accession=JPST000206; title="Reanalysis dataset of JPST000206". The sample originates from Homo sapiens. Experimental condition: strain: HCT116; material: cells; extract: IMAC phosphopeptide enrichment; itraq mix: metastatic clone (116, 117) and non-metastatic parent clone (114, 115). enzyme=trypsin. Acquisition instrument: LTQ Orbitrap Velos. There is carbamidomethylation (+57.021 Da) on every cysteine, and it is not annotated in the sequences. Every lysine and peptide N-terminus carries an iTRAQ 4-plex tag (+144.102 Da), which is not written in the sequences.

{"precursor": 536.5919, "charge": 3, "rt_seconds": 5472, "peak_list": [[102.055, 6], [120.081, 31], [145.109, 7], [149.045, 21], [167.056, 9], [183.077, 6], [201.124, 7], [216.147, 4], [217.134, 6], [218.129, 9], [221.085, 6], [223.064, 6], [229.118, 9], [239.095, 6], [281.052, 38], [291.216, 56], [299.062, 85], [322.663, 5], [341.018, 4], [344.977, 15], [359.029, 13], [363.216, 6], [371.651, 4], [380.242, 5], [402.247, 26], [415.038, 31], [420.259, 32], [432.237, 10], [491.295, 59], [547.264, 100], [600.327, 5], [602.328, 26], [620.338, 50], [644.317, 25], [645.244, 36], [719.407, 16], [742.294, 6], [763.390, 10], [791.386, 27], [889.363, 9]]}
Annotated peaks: y1+ +K 291.216; y2+ +E 420.259; y3+ +A 491.295; y4+ +E 620.338; y5+ +V 719.407; b1+ +A 216.147; b2+ +F 363.216; b4+ +S[Phospho]D 645.244; b5+ +P 742.294; b6+ +F 889.363; y2-H2O+ 402.247; y4-H2O+ 602.328; b3-H3PO4+ 432.237; b4-H3PO4+ 547.264; b5-H3PO4+ 644.317; b6-H3PO4+ 791.386; int(VE-CO) 201.124; int(VE) 229.118; imm(E) 102.055; imm(F) 120.081; whole tag 145.109
Match: AFS[Phospho]DPFVEAEK 0.99
Elemental formula: C65[13C]6H107N14[15N]2O24P; Mass error: +0.9 ppm; Share of listed intensity explained: 66%; Bonds covered: 9 of 10; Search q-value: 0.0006; From protein: Heat shock 70 kDa protein 4 (HSPA4, P34932); Protein positions: 74-84; Protein's organism: Homo sapiens